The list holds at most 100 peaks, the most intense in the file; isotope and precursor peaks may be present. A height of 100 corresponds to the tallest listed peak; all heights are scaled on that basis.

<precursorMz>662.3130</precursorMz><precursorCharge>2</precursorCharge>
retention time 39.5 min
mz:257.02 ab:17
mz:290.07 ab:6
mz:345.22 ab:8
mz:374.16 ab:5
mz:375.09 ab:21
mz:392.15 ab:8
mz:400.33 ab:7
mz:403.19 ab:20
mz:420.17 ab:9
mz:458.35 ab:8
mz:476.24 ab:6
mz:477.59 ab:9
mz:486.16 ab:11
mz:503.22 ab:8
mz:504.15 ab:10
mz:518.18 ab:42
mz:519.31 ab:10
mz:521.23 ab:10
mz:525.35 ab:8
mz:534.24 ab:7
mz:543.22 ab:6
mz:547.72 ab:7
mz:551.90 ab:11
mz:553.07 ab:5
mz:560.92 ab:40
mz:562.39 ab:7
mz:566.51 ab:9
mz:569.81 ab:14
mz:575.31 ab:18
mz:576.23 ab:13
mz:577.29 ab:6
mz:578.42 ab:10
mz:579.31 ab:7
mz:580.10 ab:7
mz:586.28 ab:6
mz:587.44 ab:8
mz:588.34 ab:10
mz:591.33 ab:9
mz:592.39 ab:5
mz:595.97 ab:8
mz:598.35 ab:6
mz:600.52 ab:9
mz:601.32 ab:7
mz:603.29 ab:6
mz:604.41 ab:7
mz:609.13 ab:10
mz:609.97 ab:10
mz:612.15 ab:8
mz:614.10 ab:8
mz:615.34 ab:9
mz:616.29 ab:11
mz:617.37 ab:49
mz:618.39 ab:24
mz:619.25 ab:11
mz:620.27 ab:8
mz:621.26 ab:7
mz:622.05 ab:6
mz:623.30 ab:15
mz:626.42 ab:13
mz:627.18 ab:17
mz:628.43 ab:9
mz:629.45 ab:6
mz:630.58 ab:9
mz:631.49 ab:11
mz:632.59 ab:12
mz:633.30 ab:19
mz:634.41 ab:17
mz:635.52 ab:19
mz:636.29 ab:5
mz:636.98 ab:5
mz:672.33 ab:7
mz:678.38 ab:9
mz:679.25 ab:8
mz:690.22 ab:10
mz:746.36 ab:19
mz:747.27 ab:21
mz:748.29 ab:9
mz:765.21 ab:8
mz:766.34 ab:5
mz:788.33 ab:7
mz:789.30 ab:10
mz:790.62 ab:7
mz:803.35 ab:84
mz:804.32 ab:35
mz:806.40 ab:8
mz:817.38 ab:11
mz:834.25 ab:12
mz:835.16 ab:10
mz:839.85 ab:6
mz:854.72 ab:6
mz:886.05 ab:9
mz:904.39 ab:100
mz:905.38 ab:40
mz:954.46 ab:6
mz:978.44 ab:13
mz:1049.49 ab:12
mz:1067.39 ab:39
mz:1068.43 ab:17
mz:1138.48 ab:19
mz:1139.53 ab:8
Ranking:
1) ANAYTGEVDIDR (0.99)
Modified residues: none | Elemental formula: C55H86N16O22 | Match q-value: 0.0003 | Neutral mass: 1322.611 Da | Residues the ladder does not order: A1-N2, D11-R12
Peak annotations: 257.02 (b(3)); 290.07 (y(2)); 392.15 (a(4)); 403.19 (y(3)); 420.17 (b(4)); 503.22 (b(5)-H2O); 504.15 (b(5)-NH3); 518.18 (y(4)); 519.31 (y(4) iso1); 521.23 (b(5)); 534.24 (y(9)^2); 560.92 (y(10)-H2O^2); 569.81 (y(10)^2); 617.37 (y(5)); 618.39 (y(5) iso1); 690.22 (b(7)-NH3); 746.36 (y(6)); 788.33 (b(8)-H2O); 789.30 (b(8)-NH3); 803.35 (y(7)); 804.32 (y(7) iso1); 806.40 (b(8)); 904.39 (y(8)); 905.38 (y(8) iso1); 1049.49 (y(9)-H2O); 1067.39 (y(9)); 1068.43 (y(9) iso1); 1138.48 (y(10)); 1139.53 (y(10) iso1)

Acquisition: The sample comes from Trypanosoma cruzi Dm28c. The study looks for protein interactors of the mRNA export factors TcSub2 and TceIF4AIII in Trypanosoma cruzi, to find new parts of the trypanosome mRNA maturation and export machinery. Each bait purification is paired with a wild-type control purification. Sample details: strain: Dm28c; treatment: pull-down bait TcSub2. Enzymatic digestion was performed using trypsin. Measured on LTQ Orbitrap XL ETD. Low-resolution MS/MS; allow 0.5 m/z on fragment masses.